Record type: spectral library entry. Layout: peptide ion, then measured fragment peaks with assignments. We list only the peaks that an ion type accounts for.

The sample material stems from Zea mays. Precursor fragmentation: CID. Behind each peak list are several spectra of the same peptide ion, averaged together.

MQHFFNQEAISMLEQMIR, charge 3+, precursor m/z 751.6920
243.103/0.20 (int NQ)
419.233/0.13 (y3)
458.689/0.12 (b7-NH3++)
531.723/0.19 (b8++)
547.296/0.17 (y4)
558.728/0.32 (b9-NH3++)
567.243/0.45 (b9++)
567.739/0.46 (b9++ isotope)
596.311/0.18 (y10++)
658.287/0.50 (b11-H2O++)
658.797/0.25 (b11-NH3++)
676.335/1.00 (y5)
677.349/0.23 (y5 isotope)
723.809/0.22 (b12-H2O++)
732.808/0.23 (b12++)
789.420/0.82 (y6)
805.338/0.27 (b6)
920.466/0.34 (y7)
933.387/0.18 (b7)
1007.496/0.53 (y8)
1008.497/0.61 (y8 isotope)
1120.558/0.16 (y9)
1133.475/0.32 (b9)
Estimated probability: 0.99

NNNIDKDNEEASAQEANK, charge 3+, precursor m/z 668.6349
332.188/0.27 (y3)
343.135/0.31 (b3)
474.216/0.32 (y9++)
571.234/0.19 (b5)
584.740/0.22 (b10-H2O++)
589.285/0.24 (y5)
593.740/0.85 (b10++)
660.319/0.83 (y6)
662.949/0.39 (precursor-NH3+++)
664.282/0.23 (b12-NH3++)
699.310/0.36 (b13-H2O++)
699.786/0.20 (b13-NH3++)
747.354/1.00 (y7)
774.832/0.33 (y14++)
818.393/0.70 (y8)
831.371/0.51 (y15++)
888.397/0.64 (y16++)
947.437/0.25 (y9)
Estimated probability: 0.99

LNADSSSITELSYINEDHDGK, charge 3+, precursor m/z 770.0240
228.129/0.25 (b2)
571.238/0.25 (y5)
588.248/0.26 (b6)
657.269/0.27 (b7-H2O)
760.835/0.36 (y13++)
764.015/0.14 (precursor-H2O+++)
808.859/0.11 (y14-NH3++)
814.320/0.92 (y7)
817.382/0.21 (y14++)
904.406/0.49 (y16++)
927.400/0.58 (y8)
947.912/0.30 (y17++)
948.422/0.63 (y17++ isotope)
1005.430/0.50 (y18++)
1018.452/0.14 (b10)
1040.955/1.00 (y19++)
1090.463/0.47 (y9)
1097.971/0.25 (y20++)
1177.498/0.52 (y10)
1520.661/0.22 (y13)
Estimated probability: 0.99

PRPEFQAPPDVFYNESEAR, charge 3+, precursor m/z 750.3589
278.111/0.06 (int YN)
409.208/0.07 (int PPDV)
413.706/0.12 (b7++)
462.226/0.22 (y4)
508.219/0.09 (y8++)
568.274/0.13 (b10++)
591.263/0.09 (y5)
617.807/0.17 (b11++)
627.317/0.07 (b5)
691.338/0.16 (b12++)
703.816/0.08 (y12-NH3++)
705.307/0.34 (y6)
712.317/1.00 (y12++)
747.834/0.10 (y13++)
772.865/0.08 (b13++)
798.419/0.09 (a7)
826.407/0.81 (b7)
868.368/0.27 (y7)
998.439/0.06 (y17++)
1015.439/0.14 (y8)
1135.541/0.09 (b10)
1326.577/0.11 (y11)
Estimated probability: 0.99